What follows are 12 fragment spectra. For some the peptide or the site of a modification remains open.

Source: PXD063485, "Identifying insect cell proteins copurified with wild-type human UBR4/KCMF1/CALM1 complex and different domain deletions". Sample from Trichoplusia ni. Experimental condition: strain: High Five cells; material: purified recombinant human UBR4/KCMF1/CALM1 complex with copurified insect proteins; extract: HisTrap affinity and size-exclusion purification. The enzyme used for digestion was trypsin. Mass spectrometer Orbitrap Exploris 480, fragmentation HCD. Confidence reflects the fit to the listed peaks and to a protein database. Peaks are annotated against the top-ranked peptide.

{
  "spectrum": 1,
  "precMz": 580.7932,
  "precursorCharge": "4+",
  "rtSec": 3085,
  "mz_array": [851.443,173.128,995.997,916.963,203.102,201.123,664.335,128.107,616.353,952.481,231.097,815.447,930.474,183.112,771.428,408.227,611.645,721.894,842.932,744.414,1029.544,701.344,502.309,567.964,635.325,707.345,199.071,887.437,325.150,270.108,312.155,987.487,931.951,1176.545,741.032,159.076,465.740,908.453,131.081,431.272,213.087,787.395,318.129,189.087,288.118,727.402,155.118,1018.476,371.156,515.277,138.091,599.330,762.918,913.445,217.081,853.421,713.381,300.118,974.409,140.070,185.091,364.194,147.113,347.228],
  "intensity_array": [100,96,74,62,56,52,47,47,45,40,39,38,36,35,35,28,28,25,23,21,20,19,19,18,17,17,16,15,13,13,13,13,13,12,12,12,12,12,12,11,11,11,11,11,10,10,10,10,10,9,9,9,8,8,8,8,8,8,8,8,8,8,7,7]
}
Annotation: 147.113 (y1); 431.272 (y3); 502.309 (y4); 616.353 (y5); 744.414 (y6); 815.447 (y7); 408.227 (y7^2+); 930.474 (y8); 465.740 (y8^2+); 1029.544 (y9); 515.277 (y9^2+); 721.894 (y13^2+); 771.428 (y14^2+); 851.443 (y15^2+); 567.964 (y15^3+); 916.963 (y16^2+); 611.645 (y16^3+); 952.481 (y17^2+); 635.325 (y17^3+); 995.997 (y18^2+); 664.335 (y18^3+); 707.345 (y19^3+); 741.032 (y20^3+); 201.123 (b2); 599.330 (y5-NH3); 364.194 (y6-NH3^2+); 913.445 (y8-NH3); 713.381 (y13-NH3^2+); 762.918 (y14-NH3^2+); 842.932 (y15-NH3^2+); 908.453 (y16-NH3^2+); 987.487 (y18-NH3^2+); 183.112 (b2-H2O); 312.155 (b3-H2O); 173.128 (a2); 131.081 (SA-CO internal); 159.076 (SA internal); 189.087 (ES-CO internal); 199.071 (ES-H2O internal); 203.102 (TE-CO internal); 213.087 (TE-H2O internal); 217.081 (ES internal); 231.097 (TE internal); 270.108 (ESA-H2O internal); 288.118 (ESA internal); 300.118 (TES-H2O internal); 318.129 (TES internal)
What it could be: {"VTESAMC(+57.02)VTRGVVDAQNAQRK": "near certain, 99%"}
Error: +0.6 ppm
Source protein: Lysosomal-trafficking regulator (LOC113497450, A0A7E5VWT8)
Order not fixed by the main ion series: T9-V12, Q19-R20

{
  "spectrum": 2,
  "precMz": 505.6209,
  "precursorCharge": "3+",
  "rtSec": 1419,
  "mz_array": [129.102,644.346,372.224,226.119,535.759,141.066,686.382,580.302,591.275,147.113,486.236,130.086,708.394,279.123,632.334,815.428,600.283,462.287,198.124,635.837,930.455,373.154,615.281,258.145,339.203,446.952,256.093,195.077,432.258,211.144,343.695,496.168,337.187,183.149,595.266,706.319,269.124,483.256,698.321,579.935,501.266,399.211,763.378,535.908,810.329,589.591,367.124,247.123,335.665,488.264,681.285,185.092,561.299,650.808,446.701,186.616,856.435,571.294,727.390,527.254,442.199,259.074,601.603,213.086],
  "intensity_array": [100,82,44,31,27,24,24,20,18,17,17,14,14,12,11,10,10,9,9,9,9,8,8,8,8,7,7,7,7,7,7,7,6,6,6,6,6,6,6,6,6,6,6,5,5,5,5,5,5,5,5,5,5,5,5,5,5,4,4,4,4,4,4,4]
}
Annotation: 147.113 (y1); 432.258 (y3); 561.299 (y4); 632.334 (y5); 763.378 (y6); 644.346 (y11^2+); 708.394 (y12^2+); 129.102 (y1-H2O); 130.086 (y1-NH3); 635.837 (y11-NH3^2+); 211.144 (b2-NH3)
What it could be: {"VKPRSALMAEERK": "near certain, 99%"}
Error: +0.7 ppm
Source protein: Zinc finger protein 608-like isoform X1 (LOC113505134, A0A7E5WT87)
Order not fixed by the main ion series: P3-L7, E11-R12

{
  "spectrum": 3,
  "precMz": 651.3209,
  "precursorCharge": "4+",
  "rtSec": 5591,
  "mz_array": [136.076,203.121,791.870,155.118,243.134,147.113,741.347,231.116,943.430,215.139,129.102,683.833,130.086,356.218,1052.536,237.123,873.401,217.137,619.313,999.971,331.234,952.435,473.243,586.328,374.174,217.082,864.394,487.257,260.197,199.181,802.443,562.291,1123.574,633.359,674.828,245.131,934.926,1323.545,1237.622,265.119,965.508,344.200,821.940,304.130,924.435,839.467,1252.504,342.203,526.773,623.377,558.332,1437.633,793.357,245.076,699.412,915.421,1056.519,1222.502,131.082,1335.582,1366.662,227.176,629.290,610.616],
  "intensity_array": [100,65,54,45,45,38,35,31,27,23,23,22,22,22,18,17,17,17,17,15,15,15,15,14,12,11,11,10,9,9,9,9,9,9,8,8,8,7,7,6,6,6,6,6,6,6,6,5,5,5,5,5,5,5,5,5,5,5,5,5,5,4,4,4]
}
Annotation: 147.113 (y1); 260.197 (y2); 331.234 (y3); 802.443 (y7); 965.508 (y8); 1052.536 (y9); 526.773 (y9^2+); 1123.574 (y10); 562.291 (y10^2+); 1237.622 (y11); 619.313 (y11^2+); 1366.662 (y12); 683.833 (y12^2+); 741.347 (y13^2+); 791.870 (y14^2+); 873.401 (y15^2+); 952.435 (y17^2+); 231.116 (b2); 344.200 (b3); 473.243 (b4); 586.328 (b5); 699.412 (b6); 129.102 (y1-H2O); 130.086 (y1-NH3); 674.828 (y12-H2O^2+); 864.394 (y15-H2O^2+); 915.421 (y16-NH3^2+); 943.430 (y17-H2O^2+); 999.971 (y18-H2O^2+); 1056.519 (y19-H2O^2+); 839.467 (b8-H2O); 203.121 (a2); 558.332 (a5); 199.181 (LL-CO internal); 215.139 (IE-CO internal); 217.082 (TD internal); 217.137 (MI-CO internal); 227.176 (LL internal); 237.123 (TY-CO internal); 243.134 (IE internal); 245.076 (DE internal); 245.131 (MI internal); 265.119 (TY internal); 356.218 (IEL internal); 374.174 (MIE internal); 487.257 (MIEL internal); 136.076 (imm. Y)
What it could be: {"VMIELLGTYTDENASYAREDAIK": "near certain, 99%"}
Error: -3.4 ppm
Source protein: Eukaryotic translation initiation factor 3 subunit M (LOC113508254, A0A7E5X1G5)
Order not fixed by the main ion series: V1-M2, G7-T8, A17-D20

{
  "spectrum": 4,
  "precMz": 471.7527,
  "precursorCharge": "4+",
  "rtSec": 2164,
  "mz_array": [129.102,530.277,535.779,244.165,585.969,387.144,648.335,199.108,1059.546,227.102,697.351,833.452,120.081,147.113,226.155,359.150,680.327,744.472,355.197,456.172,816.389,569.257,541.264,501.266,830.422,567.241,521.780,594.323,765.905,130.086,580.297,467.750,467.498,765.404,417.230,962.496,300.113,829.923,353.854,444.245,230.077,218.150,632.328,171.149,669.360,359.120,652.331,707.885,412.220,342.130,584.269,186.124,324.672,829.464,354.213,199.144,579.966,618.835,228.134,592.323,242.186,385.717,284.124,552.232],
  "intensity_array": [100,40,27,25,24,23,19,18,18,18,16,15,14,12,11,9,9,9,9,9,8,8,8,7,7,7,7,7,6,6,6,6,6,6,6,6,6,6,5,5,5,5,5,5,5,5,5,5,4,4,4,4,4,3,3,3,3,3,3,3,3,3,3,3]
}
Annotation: 147.113 (y1); 244.165 (y2); 501.266 (y4); 648.335 (y5); 324.672 (y5^2+); 833.452 (y7); 417.230 (y7^2+); 962.496 (y8); 1059.546 (y9); 530.277 (y9^2+); 353.854 (y9^3+); 594.323 (y10^2+); 707.885 (y12^2+); 765.404 (y13^2+); 829.923 (y14^2+); 585.969 (y15^3+); 226.155 (b2); 355.197 (b3); 584.269 (b5); 697.351 (b6); 618.835 (b11^2+); 579.966 (b15^3+); 129.102 (y1-H2O); 130.086 (y1-NH3); 354.213 (y3-H2O); 227.102 (b4-NH3^2+); 567.241 (b5-NH3); 284.124 (b5-NH3^2+); 680.327 (b6-NH3); 669.360 (a6); 467.498 (precursor-NH3^4+); 186.124 (GK internal); 228.134 (NL internal); 230.077 (DN internal); 242.186 (LK internal); 342.130 (PED internal); 359.120 (EDN internal); 412.220 (KPEG internal); 456.172 (PEDN internal); 569.257 (PEDNL internal); 120.081 (imm. F); 467.750 (precursor-NH3^4+ 13C); 765.905 (y13^2+ 13C); 830.422 (y14^2+ 13C)
What it could be: {"KPEDNLKPEGKFEQPK": "near certain, 99%"}
Error: +1.5 ppm
Source protein: Titin isoform X1 (LOC113495447, A0A7E5VNR1)
Order not fixed by the main ion series: G10-K11, E13-Q14

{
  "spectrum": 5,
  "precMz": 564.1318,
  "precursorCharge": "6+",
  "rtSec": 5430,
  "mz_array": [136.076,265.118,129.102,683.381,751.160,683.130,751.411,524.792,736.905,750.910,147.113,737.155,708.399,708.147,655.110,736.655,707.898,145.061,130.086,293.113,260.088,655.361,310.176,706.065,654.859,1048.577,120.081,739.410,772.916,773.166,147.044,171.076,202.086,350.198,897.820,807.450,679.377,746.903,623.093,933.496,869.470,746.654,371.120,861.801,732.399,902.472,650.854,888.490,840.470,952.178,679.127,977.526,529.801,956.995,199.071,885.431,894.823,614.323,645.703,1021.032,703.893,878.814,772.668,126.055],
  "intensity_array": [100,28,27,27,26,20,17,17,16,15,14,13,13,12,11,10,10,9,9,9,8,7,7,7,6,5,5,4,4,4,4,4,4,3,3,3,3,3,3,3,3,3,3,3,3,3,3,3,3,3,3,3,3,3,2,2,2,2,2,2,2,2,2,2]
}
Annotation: 147.113 (y1); 310.176 (y2); 1048.577 (y9); 524.792 (y9^2+); 350.198 (y9^3+); 706.065 (y17^3+); 293.113 (b2); 129.102 (y1-H2O); 130.086 (y1-NH3); 265.118 (a2); 260.088 (SGD internal); 120.081 (imm. F); 136.076 (imm. Y)
What it could be: {"YESGDVLQRTDWHRISIFKPGLRDTVYK": "toss-up, 60%"}

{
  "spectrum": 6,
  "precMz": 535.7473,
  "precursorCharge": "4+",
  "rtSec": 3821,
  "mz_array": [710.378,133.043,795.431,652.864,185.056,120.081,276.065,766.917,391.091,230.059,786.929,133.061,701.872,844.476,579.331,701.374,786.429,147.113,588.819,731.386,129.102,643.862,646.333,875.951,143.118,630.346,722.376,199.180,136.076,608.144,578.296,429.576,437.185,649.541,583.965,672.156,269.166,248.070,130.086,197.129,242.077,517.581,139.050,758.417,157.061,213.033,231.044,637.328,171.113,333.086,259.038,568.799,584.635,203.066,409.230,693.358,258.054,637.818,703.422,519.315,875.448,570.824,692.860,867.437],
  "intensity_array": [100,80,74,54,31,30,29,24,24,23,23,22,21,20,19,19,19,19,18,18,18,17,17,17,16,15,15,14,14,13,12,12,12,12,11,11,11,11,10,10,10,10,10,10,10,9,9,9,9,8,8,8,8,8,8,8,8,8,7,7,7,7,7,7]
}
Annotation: 147.113 (y1); 269.166 (y4^2+); 579.331 (y9^2+); 652.864 (y10^2+); 710.378 (y11^2+); 766.917 (y12^2+); 795.431 (y13^2+); 875.448 (y14^2+); 583.965 (y14^3+); 276.065 (b2); 391.091 (b3); 608.144 (b5); 129.102 (y1-H2O); 130.086 (y1-NH3); 519.315 (y4-H2O); 643.862 (y10-H2O^2+); 701.374 (y11-H2O^2+); 701.872 (y11-NH3^2+); 786.429 (y13-H2O^2+); 258.054 (b2-H2O); 133.043 (a1); 248.070 (a2); 143.118 (GL-CO internal); 171.113 (GL internal); 333.086 (DC(+57.02)G internal); 120.081 (imm. F); 136.076 (imm. Y); 786.929 (y13-H2O^2+ 13C)
What it could be: {"C(+57.02)DDC(+57.02)GLDFSRYTLPRHK": "near certain, 99%"}
Error: -1.2 ppm
Source protein: Zinc finger protein 521-like (LOC113508877, A0A7E5X3M9)
Order not fixed by the main ion series: C1-D2, S9-L13, P14-H16

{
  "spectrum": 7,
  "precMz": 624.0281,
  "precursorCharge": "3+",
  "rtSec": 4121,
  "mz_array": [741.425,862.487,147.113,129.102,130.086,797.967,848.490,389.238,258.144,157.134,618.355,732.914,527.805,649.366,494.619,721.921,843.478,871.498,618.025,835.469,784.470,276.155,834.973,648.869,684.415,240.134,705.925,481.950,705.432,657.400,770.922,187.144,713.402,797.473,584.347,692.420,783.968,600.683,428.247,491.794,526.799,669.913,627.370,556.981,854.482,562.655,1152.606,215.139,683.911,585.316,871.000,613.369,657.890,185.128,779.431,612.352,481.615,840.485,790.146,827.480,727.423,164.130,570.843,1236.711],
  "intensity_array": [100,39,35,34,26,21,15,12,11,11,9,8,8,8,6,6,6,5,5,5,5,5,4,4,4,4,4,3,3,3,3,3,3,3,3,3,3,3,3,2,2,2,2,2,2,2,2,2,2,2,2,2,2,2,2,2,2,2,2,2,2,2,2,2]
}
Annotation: 147.113 (y1); 276.155 (y2); 389.238 (y3); 657.400 (y11^2+); 721.921 (y12^2+); 779.431 (y13^2+); 843.478 (y14^2+); 562.655 (y14^3+); 185.128 (b2); 428.247 (b4); 491.794 (b8^2+); 627.370 (b11^2+); 683.911 (b12^2+); 741.425 (b13^2+); 797.967 (b14^2+); 862.487 (b15^2+); 129.102 (y1-H2O); 130.086 (y1-NH3); 258.144 (y2-H2O); 770.922 (y13-NH3^2+); 834.973 (y14-NH3^2+); 526.799 (b9-NH3^2+); 1236.711 (b11-NH3); 732.914 (b13-NH3^2+); 157.134 (a2); 618.025 (precursor-H2O^3+); 618.355 (precursor-NH3^3+); 835.469 (y14-NH3^2+ 13C)
What it could be: {"AIKDERLRSALLDLEK": "near certain, 99%"}
Error: -3.1 ppm
Source protein: Kinesin-like protein (LOC113498683, A0A7E5W254)
Order not fixed by the main ion series: A1-I2, R6-R8, S9-L11

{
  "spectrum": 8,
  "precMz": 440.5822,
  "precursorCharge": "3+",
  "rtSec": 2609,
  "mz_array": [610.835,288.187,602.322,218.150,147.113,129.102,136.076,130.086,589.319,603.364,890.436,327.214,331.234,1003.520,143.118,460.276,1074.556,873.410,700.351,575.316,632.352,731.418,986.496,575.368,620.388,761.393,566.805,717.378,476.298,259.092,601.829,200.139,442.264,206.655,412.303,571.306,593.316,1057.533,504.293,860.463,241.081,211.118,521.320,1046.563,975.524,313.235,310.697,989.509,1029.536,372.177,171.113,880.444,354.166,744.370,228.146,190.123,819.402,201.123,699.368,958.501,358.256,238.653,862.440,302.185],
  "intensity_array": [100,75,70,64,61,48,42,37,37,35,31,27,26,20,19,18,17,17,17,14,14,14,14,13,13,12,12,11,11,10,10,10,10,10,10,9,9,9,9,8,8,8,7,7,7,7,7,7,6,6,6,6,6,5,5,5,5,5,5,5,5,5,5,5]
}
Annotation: 147.113 (y1); 218.150 (y2); 331.234 (y3); 460.276 (y4); 589.319 (y5); 717.378 (y6); 880.444 (y7); 575.316 (y9^2+); 610.835 (y10^2+); 171.113 (b2); 327.214 (b3); 603.364 (b5); 302.185 (b5^2+); 731.418 (b6); 860.463 (b7); 989.509 (b8); 129.102 (y1-H2O); 130.086 (y1-NH3); 200.139 (y2-H2O); 201.123 (y2-NH3); 442.264 (y4-H2O); 571.306 (y5-H2O); 699.368 (y6-H2O); 700.351 (y6-NH3); 566.805 (y9-NH3^2+); 601.829 (y10-H2O^2+); 602.322 (y10-NH3^2+); 143.118 (a2); 575.368 (a5); 228.146 (AR internal); 241.081 (EE-H2O internal); 259.092 (EE internal); 354.166 (EEL-H2O internal); 372.177 (EEL internal); 504.293 (ARIY internal); 136.076 (imm. Y)
What it could be: {"VARIYQEELAK": "near certain, 99%"}
Error: +0.2 ppm
Source protein: Homeobox protein cut-like (LOC113503083, A0A7E5WK19)
Order not fixed by the main ion series: none

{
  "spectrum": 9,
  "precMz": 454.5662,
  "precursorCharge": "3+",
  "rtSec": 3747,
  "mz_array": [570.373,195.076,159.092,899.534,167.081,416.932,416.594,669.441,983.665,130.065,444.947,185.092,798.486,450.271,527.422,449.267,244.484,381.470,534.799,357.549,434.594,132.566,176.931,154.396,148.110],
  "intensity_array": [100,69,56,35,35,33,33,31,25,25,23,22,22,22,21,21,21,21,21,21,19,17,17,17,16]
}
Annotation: 570.373 (y5); 669.441 (y6); 798.486 (y7); 899.534 (y8); 450.271 (y8^2+); 534.799 (y9-NH3^2+); 159.092 (imm. W)
What it could be: {"EM(+15.99)WTEVPRLGK": "very likely, 90%"}
Error: -3.0 ppm
Source protein: Small nuclear ribonucleoprotein Sm D2 (LOC113495364, A0A7E5VNE9)
Order not fixed by the main ion series: E1-W3, P7-K11

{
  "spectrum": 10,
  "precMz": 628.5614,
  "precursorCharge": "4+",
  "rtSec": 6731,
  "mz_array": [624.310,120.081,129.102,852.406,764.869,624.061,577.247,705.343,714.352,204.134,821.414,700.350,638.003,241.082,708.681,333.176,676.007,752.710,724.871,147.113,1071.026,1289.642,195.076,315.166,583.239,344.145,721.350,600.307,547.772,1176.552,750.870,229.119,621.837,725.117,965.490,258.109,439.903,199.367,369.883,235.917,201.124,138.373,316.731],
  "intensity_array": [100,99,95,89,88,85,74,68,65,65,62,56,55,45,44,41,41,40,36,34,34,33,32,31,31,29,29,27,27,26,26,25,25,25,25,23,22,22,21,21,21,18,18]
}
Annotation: 147.113 (y1); 204.134 (y2); 333.176 (y3); 577.247 (y5); 705.343 (y6); 852.406 (y7); 965.490 (y8); 547.772 (y9^2+); 764.869 (y13^2+); 676.007 (y17^3+); 1071.026 (y18^2+); 714.352 (y18^3+); 258.109 (b2); 129.102 (y1-H2O); 315.166 (y3-H2O); 241.082 (b2-NH3); 583.239 (b5-H2O); 700.350 (b12-H2O^2+); 821.414 (b14-H2O^2+); 624.061 (precursor-H2O^4+); 624.310 (precursor-NH3^4+); 201.124 (LD-CO internal); 229.119 (LD internal); 344.145 (LDD internal); 120.081 (imm. F)
What it could be: {"QELDDILRFGTEELFKEDEGK": "near certain, 99%"}
Error: -0.5 ppm
Source protein: Chromodomain-helicase-DNA-binding protein Mi-2 homolog isoform X1 (LOC113504594, A0A7E5WPT3)
Order not fixed by the main ion series: Q1-E2, D5-R8, F9-E12, E17-D18

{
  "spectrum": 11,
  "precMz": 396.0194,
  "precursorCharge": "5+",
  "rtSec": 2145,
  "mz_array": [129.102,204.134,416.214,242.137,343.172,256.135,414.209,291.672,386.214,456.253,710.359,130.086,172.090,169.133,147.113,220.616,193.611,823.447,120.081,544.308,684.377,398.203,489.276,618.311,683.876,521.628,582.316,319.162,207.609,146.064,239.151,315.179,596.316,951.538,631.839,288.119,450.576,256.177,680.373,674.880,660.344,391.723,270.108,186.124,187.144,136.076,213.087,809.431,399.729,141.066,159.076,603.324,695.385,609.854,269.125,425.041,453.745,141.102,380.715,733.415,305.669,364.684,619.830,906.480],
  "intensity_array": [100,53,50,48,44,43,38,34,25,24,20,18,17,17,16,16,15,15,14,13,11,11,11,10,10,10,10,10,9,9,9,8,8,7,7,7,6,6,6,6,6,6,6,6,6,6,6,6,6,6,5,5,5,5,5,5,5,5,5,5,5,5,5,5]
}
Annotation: 147.113 (y1); 204.134 (y2); 319.162 (y3); 416.214 (y4); 544.308 (y5); 683.876 (y12^2+); 456.253 (y12^3+); 733.415 (y13^2+); 489.276 (y13^3+); 521.628 (y14^3+); 343.172 (b3); 172.090 (b3^2+); 414.209 (b4); 207.609 (b4^2+); 256.135 (b5^2+); 305.669 (b6^2+); 603.324 (b11^2+); 660.344 (b12^2+); 129.102 (y1-H2O); 130.086 (y1-NH3); 186.124 (y2-H2O); 398.203 (y4-H2O); 906.480 (b17-H2O^2+); 159.076 (a2); 315.179 (a3); 386.214 (a4); 213.087 (PD internal); 256.177 (VR internal); 270.108 (PDG internal); 684.377 (y12^2+ 13C)
What it could be: {"GERAPVVRPQDNLKPDGK": "near certain, 99%"}
Error: +0.4 ppm
Source protein: Titin isoform X1 (LOC113495447, A0A7E5VNR1)
Order not fixed by the main ion series: G1-R3, V7-D11

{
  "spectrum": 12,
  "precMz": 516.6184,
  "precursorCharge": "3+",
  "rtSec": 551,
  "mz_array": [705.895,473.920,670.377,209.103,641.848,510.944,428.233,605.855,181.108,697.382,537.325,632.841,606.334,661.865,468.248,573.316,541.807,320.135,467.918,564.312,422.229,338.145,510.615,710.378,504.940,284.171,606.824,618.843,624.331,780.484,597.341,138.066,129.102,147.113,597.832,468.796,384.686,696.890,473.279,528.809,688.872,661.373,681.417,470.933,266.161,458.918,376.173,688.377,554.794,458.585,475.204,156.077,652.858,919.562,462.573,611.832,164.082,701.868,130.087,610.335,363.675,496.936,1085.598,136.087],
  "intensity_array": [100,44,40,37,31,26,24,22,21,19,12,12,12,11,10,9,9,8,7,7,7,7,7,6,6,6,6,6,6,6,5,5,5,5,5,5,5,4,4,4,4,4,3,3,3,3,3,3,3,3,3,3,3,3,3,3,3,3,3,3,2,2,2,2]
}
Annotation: 147.113 (y1); 284.171 (y2); 681.417 (y5); 780.484 (y6); 468.796 (y7^2+); 537.325 (y8^2+); 605.855 (y9^2+); 670.377 (y10^2+); 705.895 (y11^2+); 470.933 (y11^3+); 209.103 (b2); 338.145 (b3); 475.204 (b4); 384.686 (b6^2+); 554.794 (b9^2+); 632.841 (b10^2+); 129.102 (y1-H2O); 130.087 (y1-NH3); 266.161 (y2-H2O); 919.562 (y7-NH3); 528.809 (y8-NH3^2+); 597.341 (y9-NH3^2+); 661.373 (y10-H2O^2+); 661.865 (y10-NH3^2+); 696.890 (y11-H2O^2+); 697.382 (y11-NH3^2+); 320.135 (b3-H2O); 376.173 (b6-NH3^2+); 624.331 (b10-NH3^2+); 181.108 (a2); 510.615 (precursor-H2O^3+); 510.944 (precursor-NH3^3+)
What it could be: {"HAEHHRVLQRHK": "near certain, 99%"}
Error: -0.5 ppm
Source protein: Eukaryotic translation initiation factor 3 subunit A (LOC113502878, A0A7E5WI27)
Order not fixed by the main ion series: L8-Q9